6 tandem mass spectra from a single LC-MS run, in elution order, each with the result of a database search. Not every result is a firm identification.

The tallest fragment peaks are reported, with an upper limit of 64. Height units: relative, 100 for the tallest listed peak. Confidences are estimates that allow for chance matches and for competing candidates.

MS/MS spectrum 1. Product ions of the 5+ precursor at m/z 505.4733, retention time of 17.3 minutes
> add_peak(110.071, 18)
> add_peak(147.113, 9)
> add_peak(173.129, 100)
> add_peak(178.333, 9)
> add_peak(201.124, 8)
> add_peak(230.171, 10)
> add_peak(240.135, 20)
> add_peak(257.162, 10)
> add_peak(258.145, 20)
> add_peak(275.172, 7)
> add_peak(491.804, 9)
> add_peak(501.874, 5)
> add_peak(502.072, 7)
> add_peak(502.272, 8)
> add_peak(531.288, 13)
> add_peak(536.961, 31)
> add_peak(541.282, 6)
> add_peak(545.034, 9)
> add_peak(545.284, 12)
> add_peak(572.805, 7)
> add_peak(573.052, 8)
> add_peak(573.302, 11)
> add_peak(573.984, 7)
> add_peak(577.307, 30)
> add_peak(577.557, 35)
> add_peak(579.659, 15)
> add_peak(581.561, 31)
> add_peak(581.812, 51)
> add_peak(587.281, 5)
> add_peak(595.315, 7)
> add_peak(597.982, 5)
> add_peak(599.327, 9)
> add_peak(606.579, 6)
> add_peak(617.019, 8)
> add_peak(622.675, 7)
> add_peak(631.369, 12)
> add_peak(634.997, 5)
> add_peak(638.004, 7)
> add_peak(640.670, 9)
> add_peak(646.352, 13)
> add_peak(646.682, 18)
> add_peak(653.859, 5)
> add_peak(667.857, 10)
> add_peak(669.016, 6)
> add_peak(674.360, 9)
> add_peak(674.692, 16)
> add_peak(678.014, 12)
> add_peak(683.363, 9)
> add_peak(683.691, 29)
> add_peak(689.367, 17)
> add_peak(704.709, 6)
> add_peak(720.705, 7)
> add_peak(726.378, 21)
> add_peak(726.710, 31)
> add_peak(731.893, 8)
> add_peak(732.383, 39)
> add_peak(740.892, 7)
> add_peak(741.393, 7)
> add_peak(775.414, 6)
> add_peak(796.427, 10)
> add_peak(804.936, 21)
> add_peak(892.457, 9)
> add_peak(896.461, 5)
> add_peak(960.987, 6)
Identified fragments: none made
Candidates, best first: no confident match

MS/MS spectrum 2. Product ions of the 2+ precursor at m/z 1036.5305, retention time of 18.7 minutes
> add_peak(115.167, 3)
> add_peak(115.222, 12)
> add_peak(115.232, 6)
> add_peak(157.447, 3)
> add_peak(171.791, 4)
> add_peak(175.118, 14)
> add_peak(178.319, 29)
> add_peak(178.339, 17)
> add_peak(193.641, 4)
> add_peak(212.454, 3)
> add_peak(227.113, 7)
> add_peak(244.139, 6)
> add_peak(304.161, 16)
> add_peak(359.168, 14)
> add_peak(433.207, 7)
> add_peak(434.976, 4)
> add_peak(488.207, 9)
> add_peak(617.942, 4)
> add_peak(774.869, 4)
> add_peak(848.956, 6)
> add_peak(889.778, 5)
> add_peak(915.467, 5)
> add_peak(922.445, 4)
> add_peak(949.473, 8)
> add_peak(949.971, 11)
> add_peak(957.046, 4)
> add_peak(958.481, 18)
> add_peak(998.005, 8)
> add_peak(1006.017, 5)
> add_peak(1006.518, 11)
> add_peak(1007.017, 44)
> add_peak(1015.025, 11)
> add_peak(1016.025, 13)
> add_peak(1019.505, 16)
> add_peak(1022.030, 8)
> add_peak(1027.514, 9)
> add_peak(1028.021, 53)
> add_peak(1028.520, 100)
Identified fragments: 1028.52 -> prec-17^2+i; 1028.02 -> prec-17^2; 304.16 -> y(2); 359.17 -> b(3); 175.12 -> y(1); 949.97 -> b(14)^2+i; 1027.51 -> prec-18^2; 488.21 -> b(4); 949.47 -> b(14)^2; 433.21 -> y(3); 227.11 -> b(2)-17; 244.14 -> b(2)
Candidates, best first:
1) SRDEVTSHQK(tmt)LEEER (confidence 85%)
2) other (confidence 15%)
Mods: a TMT 6/10/11-plex tag on K10 | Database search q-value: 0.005 | Taxon: Homo sapiens

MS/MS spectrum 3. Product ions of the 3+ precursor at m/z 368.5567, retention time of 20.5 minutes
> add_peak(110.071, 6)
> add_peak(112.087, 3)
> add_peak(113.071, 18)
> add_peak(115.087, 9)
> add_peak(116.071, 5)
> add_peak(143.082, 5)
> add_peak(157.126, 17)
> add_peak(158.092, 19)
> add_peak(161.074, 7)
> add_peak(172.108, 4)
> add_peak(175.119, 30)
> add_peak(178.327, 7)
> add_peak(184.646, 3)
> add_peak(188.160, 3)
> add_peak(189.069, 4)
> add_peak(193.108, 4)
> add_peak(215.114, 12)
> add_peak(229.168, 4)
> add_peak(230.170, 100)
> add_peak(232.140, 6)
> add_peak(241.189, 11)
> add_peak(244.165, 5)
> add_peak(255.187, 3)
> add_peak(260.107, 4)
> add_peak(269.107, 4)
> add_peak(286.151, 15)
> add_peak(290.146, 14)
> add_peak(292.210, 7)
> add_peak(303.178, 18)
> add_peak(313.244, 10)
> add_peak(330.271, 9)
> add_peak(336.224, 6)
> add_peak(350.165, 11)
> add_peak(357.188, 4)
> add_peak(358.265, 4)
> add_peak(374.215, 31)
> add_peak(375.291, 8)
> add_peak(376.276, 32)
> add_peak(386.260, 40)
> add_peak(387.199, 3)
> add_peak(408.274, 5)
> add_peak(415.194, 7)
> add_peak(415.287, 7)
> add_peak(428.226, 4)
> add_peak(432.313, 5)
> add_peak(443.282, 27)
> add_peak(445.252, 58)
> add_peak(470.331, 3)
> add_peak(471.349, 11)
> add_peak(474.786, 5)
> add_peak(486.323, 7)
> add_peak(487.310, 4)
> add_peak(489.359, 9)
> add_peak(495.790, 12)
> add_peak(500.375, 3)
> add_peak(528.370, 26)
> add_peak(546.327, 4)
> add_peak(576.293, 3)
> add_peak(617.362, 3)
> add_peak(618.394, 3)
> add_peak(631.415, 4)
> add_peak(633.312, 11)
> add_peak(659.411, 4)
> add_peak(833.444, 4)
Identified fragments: 230.17 -> cleaved tag; 445.25 -> y(5); 374.22 -> y(4); 175.12 -> y(1); 528.37 -> b(3); 158.09 -> y(1)-17; 303.18 -> y(3); 286.15 -> y(3)-17; 495.79 -> y(8)^2; 215.11 -> y(2)-17; 633.31 -> y(7); 471.35 -> b(2); 232.14 -> y(2); 546.33 -> int(K(tmt)GM); 659.41 -> b(4); 260.11 -> int(GMA); 357.19 -> y(4)-17; 428.23 -> y(5)-17; 631.42 -> a(4); 617.36 -> int(K(tmt)GMA); 500.38 -> a(3); 576.29 -> y(6); 112.09 -> R-17 immonium
Candidates, best first:
1) LK(tmt)GMAAAGR (confidence 99%)
Mods: a TMT 6/10/11-plex tag on K2 | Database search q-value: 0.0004 | Taxon: Homo sapiens

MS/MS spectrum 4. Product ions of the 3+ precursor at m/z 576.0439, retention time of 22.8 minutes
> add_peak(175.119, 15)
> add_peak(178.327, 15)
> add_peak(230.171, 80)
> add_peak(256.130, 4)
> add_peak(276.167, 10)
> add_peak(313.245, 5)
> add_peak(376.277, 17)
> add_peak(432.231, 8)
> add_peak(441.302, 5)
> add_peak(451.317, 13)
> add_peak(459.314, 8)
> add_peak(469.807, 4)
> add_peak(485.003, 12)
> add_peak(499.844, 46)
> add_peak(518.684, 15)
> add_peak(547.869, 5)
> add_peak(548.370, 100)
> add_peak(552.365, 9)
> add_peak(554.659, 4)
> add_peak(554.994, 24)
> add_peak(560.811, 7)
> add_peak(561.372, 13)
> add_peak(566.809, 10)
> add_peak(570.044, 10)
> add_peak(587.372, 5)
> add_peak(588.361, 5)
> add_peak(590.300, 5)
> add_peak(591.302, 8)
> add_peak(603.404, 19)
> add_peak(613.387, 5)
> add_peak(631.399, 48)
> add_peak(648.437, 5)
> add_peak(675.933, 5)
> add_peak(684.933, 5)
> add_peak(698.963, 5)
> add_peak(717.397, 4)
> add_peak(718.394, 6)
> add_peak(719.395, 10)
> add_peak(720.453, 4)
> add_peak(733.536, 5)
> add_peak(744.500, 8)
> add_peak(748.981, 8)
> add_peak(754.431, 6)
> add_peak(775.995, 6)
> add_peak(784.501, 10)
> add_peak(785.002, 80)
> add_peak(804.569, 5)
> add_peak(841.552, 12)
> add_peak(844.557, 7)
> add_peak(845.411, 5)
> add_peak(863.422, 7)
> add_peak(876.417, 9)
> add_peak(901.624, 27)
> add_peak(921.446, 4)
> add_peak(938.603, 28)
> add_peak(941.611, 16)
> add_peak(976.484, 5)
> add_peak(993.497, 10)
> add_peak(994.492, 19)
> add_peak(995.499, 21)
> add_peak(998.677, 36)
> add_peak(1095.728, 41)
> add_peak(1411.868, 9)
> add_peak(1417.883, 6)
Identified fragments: 548.37 -> y(6)^2; 230.17 -> cleaved tag; 631.40 -> b(4); 499.84 -> y(5)^2; 1095.73 -> y(6); 998.68 -> y(5); 901.62 -> y(4); 603.40 -> a(4); 376.28 -> y(1); 518.68 -> y(8)^3; 451.32 -> y(4)^2; 485.00 -> y(7)^3; 570.04 -> prec-18^3; 552.37 -> y(9)^3; 675.93 -> b(9)^2; 804.57 -> y(3); 613.39 -> b(4)-18; 733.54 -> y(2); 256.13 -> b(3)-18
Candidates, best first:
1) ATTK(tmt)PPPAK(tmt)K(tmt) (confidence 99%)
Mods: a TMT 6/10/11-plex tag on K4, a TMT 6/10/11-plex tag on K9 and a TMT 6/10/11-plex tag on K10 | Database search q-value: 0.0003 | Taxon: Homo sapiens

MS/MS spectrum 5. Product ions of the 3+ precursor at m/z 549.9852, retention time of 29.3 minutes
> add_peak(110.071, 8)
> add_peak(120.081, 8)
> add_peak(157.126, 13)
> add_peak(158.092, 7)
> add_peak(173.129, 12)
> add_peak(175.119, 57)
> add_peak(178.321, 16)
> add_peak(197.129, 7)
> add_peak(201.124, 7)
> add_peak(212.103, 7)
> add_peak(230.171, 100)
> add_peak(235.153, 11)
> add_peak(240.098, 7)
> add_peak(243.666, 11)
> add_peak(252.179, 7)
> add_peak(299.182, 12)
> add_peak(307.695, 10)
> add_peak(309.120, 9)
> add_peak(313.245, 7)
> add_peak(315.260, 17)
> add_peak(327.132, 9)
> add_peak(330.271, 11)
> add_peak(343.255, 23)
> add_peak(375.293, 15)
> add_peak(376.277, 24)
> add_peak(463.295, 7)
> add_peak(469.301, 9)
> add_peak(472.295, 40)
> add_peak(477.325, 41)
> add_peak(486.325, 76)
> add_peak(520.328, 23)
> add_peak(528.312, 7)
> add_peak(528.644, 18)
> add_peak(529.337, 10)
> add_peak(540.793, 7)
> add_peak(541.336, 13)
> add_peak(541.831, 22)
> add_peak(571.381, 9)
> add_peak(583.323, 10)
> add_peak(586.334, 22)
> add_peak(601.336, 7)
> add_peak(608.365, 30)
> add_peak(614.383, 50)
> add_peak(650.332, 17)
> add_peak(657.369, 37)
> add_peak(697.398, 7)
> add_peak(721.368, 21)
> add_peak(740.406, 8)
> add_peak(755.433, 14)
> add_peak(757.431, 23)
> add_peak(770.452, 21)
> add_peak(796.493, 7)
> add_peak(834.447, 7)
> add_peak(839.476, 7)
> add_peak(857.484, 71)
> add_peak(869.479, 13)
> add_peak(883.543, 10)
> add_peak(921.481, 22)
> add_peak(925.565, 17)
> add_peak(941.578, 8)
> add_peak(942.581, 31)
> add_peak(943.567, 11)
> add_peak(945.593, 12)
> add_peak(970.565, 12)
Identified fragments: 230.17 -> cleaved tag; 486.33 -> b(2); 857.48 -> y(8)-64; 175.12 -> y(1); 614.38 -> b(3); 657.37 -> y(6)-64; 586.33 -> y(5)-64; 921.48 -> y(8); 721.37 -> y(6); 770.45 -> y(7)-64; 650.33 -> y(5); 541.34 -> b(8)-18^2; 970.57 -> y(9)-64; 299.18 -> b(3)-17^2; 243.67 -> b(2)^2; 330.27 -> a(1); 235.15 -> b(2)-17^2; 307.70 -> b(3)^2; 469.30 -> b(2)-17; 158.09 -> y(1)-17; 796.49 -> b(5)-18; 834.45 -> y(7)
Candidates, best first:
1) K(tmt)QQISLATQM(ox)VR (confidence 80%)
2) (tmt)-KQQISLATQM(ox)VR (confidence 5%)
Same sequence; the site is what is uncertain.
Taxon: Homo sapiens

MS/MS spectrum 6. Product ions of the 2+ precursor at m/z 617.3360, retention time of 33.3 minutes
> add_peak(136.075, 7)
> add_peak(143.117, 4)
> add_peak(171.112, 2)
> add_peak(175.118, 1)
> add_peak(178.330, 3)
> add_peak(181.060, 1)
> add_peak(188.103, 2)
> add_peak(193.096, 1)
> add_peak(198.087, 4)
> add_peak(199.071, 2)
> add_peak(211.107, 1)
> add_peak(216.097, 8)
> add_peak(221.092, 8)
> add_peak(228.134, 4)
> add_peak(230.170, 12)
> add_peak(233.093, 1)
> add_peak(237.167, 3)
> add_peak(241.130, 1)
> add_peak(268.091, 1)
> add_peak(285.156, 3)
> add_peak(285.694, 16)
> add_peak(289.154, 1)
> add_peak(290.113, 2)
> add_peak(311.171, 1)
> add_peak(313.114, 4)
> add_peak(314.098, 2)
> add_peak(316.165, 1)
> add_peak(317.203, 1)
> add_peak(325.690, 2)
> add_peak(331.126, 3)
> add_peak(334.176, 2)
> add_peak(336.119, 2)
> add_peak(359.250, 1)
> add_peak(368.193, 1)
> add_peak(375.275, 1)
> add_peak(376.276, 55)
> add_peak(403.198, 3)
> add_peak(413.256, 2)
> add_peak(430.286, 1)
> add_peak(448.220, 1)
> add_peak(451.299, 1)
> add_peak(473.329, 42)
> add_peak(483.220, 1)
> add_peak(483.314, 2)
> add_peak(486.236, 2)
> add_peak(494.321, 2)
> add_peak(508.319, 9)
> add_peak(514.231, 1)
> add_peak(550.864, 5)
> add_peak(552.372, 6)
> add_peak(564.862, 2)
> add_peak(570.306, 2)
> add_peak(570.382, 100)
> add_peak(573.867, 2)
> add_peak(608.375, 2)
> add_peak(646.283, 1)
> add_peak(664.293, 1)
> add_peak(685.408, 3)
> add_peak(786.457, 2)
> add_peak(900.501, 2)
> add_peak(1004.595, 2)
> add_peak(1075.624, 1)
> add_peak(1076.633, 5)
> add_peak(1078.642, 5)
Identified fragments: 570.38 -> y(3); 376.28 -> y(1); 473.33 -> y(2); 230.17 -> cleaved tag; 221.09 -> b(2); 216.10 -> int(NT); 136.08 -> Y immonium; 552.37 -> y(3)-18; 228.13 -> int(IN); 313.11 -> int(NTD-18); 198.09 -> int(NT-18); 143.12 -> int(GI-28); 285.16 -> int(GIN); 331.13 -> int(NTD); 685.41 -> y(4); 334.18 -> b(3); 786.46 -> y(5); 171.11 -> int(GI); 188.10 -> int(NT-28); 900.50 -> y(6); 448.22 -> b(4); 316.17 -> b(3)-18; 664.29 -> b(6); 193.10 -> a(2); 359.25 -> y(1)-17; 646.28 -> b(6)-18
Candidates, best first:
1) YGINTDPPK(tmt) (confidence 99%)
Mods: a TMT 6/10/11-plex tag on K9 | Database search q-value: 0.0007 | Taxon: Homo sapiens

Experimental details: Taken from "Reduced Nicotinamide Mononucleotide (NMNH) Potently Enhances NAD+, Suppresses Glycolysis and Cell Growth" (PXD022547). In terms of species, the sample is from Homo sapiens. The sample: material: cultured cells. Proteolysis: trypsin. Fragment spectra were generated by HCD and measured on Orbitrap Fusion Lumos.